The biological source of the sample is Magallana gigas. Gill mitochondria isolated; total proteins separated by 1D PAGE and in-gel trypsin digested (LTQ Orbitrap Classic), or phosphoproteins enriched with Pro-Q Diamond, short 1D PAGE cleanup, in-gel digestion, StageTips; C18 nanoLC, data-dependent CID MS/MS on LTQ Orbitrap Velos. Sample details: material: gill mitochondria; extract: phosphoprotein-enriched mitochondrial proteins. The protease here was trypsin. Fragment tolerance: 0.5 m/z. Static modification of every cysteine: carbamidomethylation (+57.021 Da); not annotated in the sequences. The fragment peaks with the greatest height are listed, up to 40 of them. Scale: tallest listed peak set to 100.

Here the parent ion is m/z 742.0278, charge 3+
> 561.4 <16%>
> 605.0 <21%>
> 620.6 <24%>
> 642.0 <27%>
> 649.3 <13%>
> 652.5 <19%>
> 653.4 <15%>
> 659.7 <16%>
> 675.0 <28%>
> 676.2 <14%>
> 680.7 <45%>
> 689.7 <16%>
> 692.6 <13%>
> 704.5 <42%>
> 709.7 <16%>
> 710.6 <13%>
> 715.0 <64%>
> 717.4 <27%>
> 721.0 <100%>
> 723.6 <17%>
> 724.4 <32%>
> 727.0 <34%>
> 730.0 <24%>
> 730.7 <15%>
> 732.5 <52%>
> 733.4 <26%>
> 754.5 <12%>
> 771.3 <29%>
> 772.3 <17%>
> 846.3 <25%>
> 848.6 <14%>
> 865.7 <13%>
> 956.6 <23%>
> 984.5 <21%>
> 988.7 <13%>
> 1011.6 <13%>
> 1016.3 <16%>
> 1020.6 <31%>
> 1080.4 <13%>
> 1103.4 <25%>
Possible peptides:
1. IAGASEKDIVHSGLEYTM[Oxidation]MR - 50%
2. IAGASEKDIVHSGLEYTMM[Oxidation]R - 40%
Ions assigned for the first candidate:
717.4: y5
846.3: y6
1103.4: y9
727.0: y12 2+
848.6: y14 2+
956.6: y16 2+
1020.6: y18 2+
704.5: y19 3+
984.5: b10
561.4: b11 2+
605.0: b12 2+
754.5: b15 2+
1016.3: y8 or b19-H2O 2+